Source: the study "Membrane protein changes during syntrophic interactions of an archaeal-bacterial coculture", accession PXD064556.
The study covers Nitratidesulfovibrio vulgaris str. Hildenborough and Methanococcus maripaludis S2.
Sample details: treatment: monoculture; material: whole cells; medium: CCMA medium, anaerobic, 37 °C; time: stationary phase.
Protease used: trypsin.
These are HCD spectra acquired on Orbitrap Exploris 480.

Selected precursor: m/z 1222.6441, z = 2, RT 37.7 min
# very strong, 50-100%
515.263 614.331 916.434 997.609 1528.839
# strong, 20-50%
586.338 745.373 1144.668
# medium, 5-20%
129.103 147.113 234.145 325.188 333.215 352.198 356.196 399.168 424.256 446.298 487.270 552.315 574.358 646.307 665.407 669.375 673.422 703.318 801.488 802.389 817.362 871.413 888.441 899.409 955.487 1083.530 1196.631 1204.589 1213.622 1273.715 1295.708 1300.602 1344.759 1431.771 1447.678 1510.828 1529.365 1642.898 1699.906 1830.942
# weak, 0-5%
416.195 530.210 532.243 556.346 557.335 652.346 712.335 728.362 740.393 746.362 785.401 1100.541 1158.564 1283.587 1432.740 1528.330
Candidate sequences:
- VVH[Oxidation]YVMGNPSAEFPVQVQLVSK [99%]
Modified residues: oxidation on H3
Chemical formula: C111H174N28O32S
Theoretical neutral mass: 2443.2570 Da
Mass error: +6.8 ppm
Bond coverage: 18 of 21
Species: Methanococcus maripaludis
Neutral mass: 2443.274 Da
Ion assignments: y1 147.113, y2 234.145, y3 333.215, y4 446.298, y5 574.358, y6 673.422, y7 801.488, y9 997.609, y10 1144.668, y11 1273.715, y12 1344.759, y13 1431.771, y14 1528.839, y15 1642.898, y16 1699.906, y17 1830.942, b3 352.198, b4 515.263, b5 614.331, b6 745.373, b7 802.389, b8 916.434, b12 1300.602, b13 1447.678, y1-H2O 129.103, y5-H2O 556.346, y5-NH3 557.335, y14-H2O 1510.828, b8-NH3 899.409, b12-NH3 1283.587, a4 487.270, a5 586.338, a8 888.441, precursor-H2O²⁺ 1213.622, internal PVQ 325.188, internal QVQ 356.196, internal VH[Oxidation]Y 416.195, internal PVQV 424.256, internal PSAEF 532.243, internal PVQVQ 552.315